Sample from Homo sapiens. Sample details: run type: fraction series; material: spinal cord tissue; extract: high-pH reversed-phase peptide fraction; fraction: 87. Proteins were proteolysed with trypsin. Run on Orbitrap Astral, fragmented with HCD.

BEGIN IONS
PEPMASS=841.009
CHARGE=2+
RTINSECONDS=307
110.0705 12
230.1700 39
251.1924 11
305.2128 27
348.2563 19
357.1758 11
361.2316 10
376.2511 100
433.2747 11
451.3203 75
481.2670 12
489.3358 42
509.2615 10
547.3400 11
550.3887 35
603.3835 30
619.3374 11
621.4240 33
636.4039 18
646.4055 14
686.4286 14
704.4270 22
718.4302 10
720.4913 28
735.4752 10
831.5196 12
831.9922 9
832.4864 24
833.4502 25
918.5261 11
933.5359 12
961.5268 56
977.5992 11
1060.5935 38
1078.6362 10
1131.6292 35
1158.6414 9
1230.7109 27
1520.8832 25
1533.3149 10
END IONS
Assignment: (+304.21)-AINTQEVAVK(+304.21)
Match confidence: very high, 99%
Formula: C62[13C]14H131N15[15N]4O22 | Calculated monoisotopic mass: 1680.0067 Da | Matched intensity: 70% | Bond coverage: 9 of 9 | Protein: Huntingtin-interacting protein 1 (HIP1, O00291) | Taxon: Homo sapiens | Precursor neutral mass: 1680.003 Da | Stretches of unproven order: none
Ion assignments: cleaved tag 305.2128; a1 348.2563; int QEV 357.1758; b1 376.2511; y1 451.3203; b2 489.3358; y2 550.3887; b3 603.3835; y3 621.4240; b4 704.4270; y4 720.4913; y5-H2O 831.5196; prec-H2O^2 831.9922; b5 832.4864; a6 933.5359; b6 961.5268; y6 977.5992; b7 1060.5935; y7 1078.6362; b8 1131.6292; b9 1230.7109